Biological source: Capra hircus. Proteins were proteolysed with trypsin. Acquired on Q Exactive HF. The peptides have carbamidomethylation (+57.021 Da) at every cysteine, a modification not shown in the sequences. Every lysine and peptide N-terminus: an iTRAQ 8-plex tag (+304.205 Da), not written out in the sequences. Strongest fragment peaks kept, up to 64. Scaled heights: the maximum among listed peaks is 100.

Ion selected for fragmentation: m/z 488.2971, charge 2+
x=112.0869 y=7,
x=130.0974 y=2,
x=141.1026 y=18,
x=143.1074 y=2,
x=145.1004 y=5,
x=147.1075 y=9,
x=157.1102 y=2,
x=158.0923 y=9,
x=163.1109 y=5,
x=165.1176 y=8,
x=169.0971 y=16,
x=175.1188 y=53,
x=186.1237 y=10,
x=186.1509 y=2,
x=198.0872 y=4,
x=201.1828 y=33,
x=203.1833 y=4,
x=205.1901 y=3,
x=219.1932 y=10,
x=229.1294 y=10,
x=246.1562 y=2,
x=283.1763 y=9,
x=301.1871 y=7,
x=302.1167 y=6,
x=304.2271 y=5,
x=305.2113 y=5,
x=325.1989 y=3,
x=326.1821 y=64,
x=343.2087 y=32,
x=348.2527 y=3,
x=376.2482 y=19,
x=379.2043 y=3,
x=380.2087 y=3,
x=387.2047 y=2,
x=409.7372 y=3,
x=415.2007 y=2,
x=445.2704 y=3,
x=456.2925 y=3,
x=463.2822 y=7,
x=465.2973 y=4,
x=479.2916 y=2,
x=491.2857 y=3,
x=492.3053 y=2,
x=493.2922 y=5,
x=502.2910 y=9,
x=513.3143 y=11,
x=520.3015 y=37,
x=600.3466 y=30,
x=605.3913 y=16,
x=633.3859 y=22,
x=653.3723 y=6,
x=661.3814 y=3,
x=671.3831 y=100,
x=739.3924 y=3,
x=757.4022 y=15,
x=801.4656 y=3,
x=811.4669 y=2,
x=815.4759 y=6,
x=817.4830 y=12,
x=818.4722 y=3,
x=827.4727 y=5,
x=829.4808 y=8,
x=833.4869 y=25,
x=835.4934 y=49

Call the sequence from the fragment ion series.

Charge 2+ and m/z 488.2971 put the neutral mass of the precursor at 974.580 Da.

y series | from C-terminus | start H2O + H+ (19.018):
y1 175.1188: +156.1010 = R
y2 246.1562: +71.0374 = A
y3 343.2087: +97.0525 = P
y4 456.2925: +113.0838 = L/I
y5 513.3143: +57.0218 = G
y6 600.3466: +87.0323 = S
Taking the last y ion from MH+ leaves 375.24 = A with the terminal +304.21

b ions in order from the N-terminus, measured from a proton (1.007):
b1 376.2482: +375.2409 = A with the terminal +304.21
b2 463.2822: +87.0340 = S
b3 520.3015: +57.0193 = G
b4 633.3859: +113.0844 = L/I
Gap between the last b ion and the whole peptide (MH+, less water): 324.19 = an unresolved gap

The peptide matched here is ASGIPAR; its mass is calculated as 974.582 Da. Telling L from I takes more than these masses.

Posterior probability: 99%
Matched peaks: 175.1188 = y1, 246.1562 = y2, 343.2087 = y3, 456.2925 = y4, 513.3143 = y5, 600.3466 = y6, 376.2482 = b1, 463.2822 = b2, 520.3015 = b3, 633.3859 = b4, 158.0923 = y1-NH3, 229.1294 = y2-NH3, 325.1989 = y3-H2O, 326.1821 = y3-NH3, 445.2704 = b2-H2O, 502.2910 = b3-H2O, 348.2527 = a1, 492.3053 = a3, 605.3913 = a4, 479.2916 = p-H2O++, 141.1026 = internal PA-CO, 169.0971 = internal PA, 112.0869 = imm R-NH3, 305.2113 = intact tag